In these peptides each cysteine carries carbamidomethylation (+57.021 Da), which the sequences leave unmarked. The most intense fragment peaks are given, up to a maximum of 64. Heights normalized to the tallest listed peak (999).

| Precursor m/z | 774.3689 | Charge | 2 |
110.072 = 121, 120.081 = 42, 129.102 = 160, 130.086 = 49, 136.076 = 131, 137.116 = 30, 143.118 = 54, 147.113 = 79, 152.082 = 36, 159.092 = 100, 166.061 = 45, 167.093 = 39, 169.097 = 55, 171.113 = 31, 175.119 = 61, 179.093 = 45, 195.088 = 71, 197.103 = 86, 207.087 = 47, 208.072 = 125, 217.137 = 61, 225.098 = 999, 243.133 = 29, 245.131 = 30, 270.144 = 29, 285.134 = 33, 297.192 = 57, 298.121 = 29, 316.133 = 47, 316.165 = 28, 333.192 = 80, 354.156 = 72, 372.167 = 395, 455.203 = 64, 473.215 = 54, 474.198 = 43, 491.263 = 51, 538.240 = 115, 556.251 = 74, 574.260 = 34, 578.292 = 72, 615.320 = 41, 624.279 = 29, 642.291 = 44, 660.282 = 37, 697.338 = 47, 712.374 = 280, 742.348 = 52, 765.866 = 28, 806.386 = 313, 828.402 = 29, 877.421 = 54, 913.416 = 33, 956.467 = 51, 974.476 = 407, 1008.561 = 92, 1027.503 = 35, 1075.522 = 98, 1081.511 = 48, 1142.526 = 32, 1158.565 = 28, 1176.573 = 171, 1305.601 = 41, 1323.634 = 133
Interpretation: SHFTTPAPMSSAWK (firm, 99%)
Elemental formula: C70H102N18O20S
Bonds covered: 10 of 13
From protein: Myb-related protein B (MYBL2, P10244)
Taxon: Homo sapiens
Order not shown by the fragments: S1-H2, P8-M9, S11-A12
Peak annotations:
225.098	b2
974.476	y9
372.167	b3
806.386	y7
1176.573	y11
129.102	y1-18
1323.634	y12
110.072	imm(H)
159.092	imm(W)
1075.522	y10
197.103	a2
333.192	y2
147.113	y1
556.251	b5-18
578.292	y5
354.156	b3-18
455.203	b4-18
169.097	internal PA
473.215	b4
877.421	y8
742.348	b7
956.467	y9-18
491.263	y4
130.086	y1-17
207.087	b2-18
316.133	internal PMS
474.198	internal PMSSA
120.081	imm(F)
660.282	internal PMSSAW
574.260	b5
285.134	internal HF
298.121	internal PMS-18
270.144	internal TPA
316.165	y2-17
1158.565	y11-18

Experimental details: Species sampled: Homo sapiens. Experimental condition: strain: HEK293; material: cells; extract: total proteome; method: SILAC labelling; fraction: 10. Digestion was done with trypsin. Ion dissociation was performed by HCD.